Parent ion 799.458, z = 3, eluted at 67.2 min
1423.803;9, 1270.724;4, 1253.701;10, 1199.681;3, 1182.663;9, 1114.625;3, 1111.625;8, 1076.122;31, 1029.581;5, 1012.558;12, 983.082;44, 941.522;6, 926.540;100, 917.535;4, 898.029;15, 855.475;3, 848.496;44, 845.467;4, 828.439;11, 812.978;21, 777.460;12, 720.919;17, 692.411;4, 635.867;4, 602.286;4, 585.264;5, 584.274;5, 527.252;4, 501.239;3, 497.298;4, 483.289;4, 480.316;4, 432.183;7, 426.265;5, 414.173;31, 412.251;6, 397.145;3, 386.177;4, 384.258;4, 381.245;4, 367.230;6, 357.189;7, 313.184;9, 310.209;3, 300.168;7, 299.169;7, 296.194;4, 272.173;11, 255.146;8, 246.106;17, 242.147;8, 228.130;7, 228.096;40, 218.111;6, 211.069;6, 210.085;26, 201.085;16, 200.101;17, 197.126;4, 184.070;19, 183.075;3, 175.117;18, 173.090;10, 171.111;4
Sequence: [Carbamidomethyl]-STWLGVAALGLAAVALGTVAWRR (70%); alternatively something unlisted (30%)
Observed mass: 2395.352 Da
Peak assignments: 175.117 = y1+ | 845.467 = y7+ | 1029.581 = y9+ | 1199.681 = y11+ | 1270.724 = y12+ | 635.867 = y12++ | 692.411 = y13++ | 720.919 = y14++ | 777.460 = y15++ | 812.978 = y16++ | 848.496 = y17++ | 898.029 = y18++ | 926.540 = y19++ | 983.082 = y20++ | 1076.122 = y21++ | 246.106 = b2+ | 432.183 = b3+ | 602.286 = b5+ | 1111.625 = b22++ | 828.439 = y7-NH3+ | 941.522 = y8-NH3+ | 1012.558 = y9-NH3+ | 1182.663 = y11-NH3+ | 1253.701 = y12-NH3+ | 1423.803 = y14-NH3+ | 917.535 = y19-H2O++ | 228.096 = b2-H2O+ | 414.173 = b3-H2O+ | 527.252 = b4-H2O+ | 584.274 = b5-H2O+ | 218.111 = a2+ | 171.111 = int. LG | 228.130 = int. GVA | 242.147 = int. VAA | 272.173 = int. WL-CO | 299.169 = int. GVAA | 300.168 = int. WL | 313.184 = int. AALG | 357.189 = int. WLG

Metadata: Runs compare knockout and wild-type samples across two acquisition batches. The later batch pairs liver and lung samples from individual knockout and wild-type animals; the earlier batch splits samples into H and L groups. Conditions of this sample: genotype: wild type. Enzymatic digestion was performed using trypsin. Tandem mass spectra were obtained by HCD.